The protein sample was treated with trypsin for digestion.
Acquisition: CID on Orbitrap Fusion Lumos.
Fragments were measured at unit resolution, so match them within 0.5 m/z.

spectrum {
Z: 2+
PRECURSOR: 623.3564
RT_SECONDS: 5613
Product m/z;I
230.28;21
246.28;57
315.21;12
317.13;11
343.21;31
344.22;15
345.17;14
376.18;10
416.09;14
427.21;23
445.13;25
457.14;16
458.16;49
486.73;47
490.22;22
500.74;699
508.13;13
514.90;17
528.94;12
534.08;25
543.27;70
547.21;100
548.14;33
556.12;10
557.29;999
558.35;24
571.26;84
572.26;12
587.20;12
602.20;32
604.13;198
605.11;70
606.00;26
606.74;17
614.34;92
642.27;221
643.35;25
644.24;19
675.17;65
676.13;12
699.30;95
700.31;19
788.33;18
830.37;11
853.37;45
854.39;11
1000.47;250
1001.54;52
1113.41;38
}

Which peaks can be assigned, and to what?
458.16 b2; 543.27 a3; 547.21 y5; 548.14 y5 iso1; 571.26 b3; 572.26 b3 iso1; 604.13 y6; 605.11 y6 iso1; 642.27 b4; 643.35 b4 iso1; 675.17 y7; 676.13 y7 iso1; 699.30 b5; 700.31 b5 iso1; 853.37 b7; 854.39 b7 iso1; 1000.47 b8; 1001.54 b8 iso1; 1113.41 b9

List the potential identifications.
1. (+229.16)-VEIAGPGFIN (99%)

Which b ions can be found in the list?
b2, b3, b4, b5, b7, b8 and b9.